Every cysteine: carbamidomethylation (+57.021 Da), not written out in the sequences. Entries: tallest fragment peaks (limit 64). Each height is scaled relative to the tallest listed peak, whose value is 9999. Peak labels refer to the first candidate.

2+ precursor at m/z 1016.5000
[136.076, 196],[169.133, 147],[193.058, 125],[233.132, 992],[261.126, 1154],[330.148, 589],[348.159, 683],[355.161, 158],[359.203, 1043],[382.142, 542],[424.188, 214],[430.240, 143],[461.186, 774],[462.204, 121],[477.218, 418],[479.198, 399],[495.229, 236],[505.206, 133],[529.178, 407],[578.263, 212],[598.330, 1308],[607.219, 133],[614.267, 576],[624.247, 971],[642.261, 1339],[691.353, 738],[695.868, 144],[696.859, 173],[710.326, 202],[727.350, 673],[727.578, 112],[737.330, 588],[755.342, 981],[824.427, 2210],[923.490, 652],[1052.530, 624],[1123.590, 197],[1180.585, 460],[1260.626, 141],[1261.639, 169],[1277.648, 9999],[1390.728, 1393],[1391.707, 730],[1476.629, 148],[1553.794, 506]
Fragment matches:
359.20	y(3)
430.24	y(4)
598.33	y(6)
824.43	y(8)
923.49	y(9)
1052.53	y(10)
1180.59	y(12)
1277.65	y(13)
1390.73	y(14)
695.87	y(14)++
1553.79	y(15)
261.13	b(2)
348.16	b(3)
479.20	b(4)
642.26	b(5)
755.34	b(6)
1260.63	y(13)-NH3
330.15	b(3)-H2O
461.19	b(4)-H2O
578.26	b(5)-CH4SO
624.25	b(5)-H2O
737.33	b(6)-H2O
233.13	a(2)
614.27	a(5)
727.35	a(6)
355.16	internal PGAE
382.14	internal SMY
495.23	internal ISMY
136.08	immonium Y
1261.64	y(13)-NH3 isotope
Peptide: M(+15.99)ISMYLPGAEVPEPAAPSR (prob. 99%)
Precursor error: +2.4 ppm; Intensity explained: 88%; Backbone bonds with an ion: 12 of 18; From protein: Transcription factor SOX-2 (SOX2, P48431); Position in protein: 273-291; Protein's organism: Homo sapiens; Stretches of unproven order: M1-I2, G8-A9, P12-E13, P14-A15, P17-R19

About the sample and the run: Sample from Homo sapiens. Peptides were fragmented with HCD.